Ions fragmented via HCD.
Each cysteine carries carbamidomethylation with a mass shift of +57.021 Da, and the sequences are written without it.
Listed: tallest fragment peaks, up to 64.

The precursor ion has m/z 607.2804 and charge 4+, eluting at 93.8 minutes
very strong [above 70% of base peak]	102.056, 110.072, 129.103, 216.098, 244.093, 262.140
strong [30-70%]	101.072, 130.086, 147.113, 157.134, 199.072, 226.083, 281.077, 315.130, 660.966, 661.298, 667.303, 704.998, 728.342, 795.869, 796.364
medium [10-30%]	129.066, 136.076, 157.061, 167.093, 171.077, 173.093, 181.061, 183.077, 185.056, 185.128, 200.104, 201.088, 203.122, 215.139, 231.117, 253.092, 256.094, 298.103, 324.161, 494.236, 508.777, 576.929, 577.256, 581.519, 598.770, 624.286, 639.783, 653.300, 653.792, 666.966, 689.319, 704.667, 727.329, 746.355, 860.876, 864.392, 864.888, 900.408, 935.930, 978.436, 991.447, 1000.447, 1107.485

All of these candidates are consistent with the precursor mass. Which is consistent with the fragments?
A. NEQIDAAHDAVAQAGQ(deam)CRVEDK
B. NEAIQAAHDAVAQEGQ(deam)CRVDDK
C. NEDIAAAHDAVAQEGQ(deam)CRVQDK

B
The b and y ions that match come to 5 for A, 16 for B and 7 for C.

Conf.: secure, 98%
Identified fragments:
262.140 y2
244.093 b2
216.098 a2
102.056 imm E
110.072 imm H
129.103 y1-H2O
147.113 y1
704.998 y19 3+ iso1
667.303 y18 3+ iso1
796.364 y14 2+
157.134 internal AI-CO
315.130 b3
226.083 b2-H2O
728.342 y20 3+
101.072 imm Q
130.086 y1-NH3
978.436 y8
666.966 y18 3+
864.888 y15 2+
704.667 y19 3+
624.286 y17 3+
935.930 y17 2+
653.792 y11 2+
173.093 internal EA-CO
185.128 internal AI
900.408 y16 2+
576.929 y15 3+
201.088 internal EA
200.104 internal QA
253.092 internal HD
183.077 internal EA-H2O
1107.485 y9
991.447 y18-NH3 2+
298.103 b3-NH3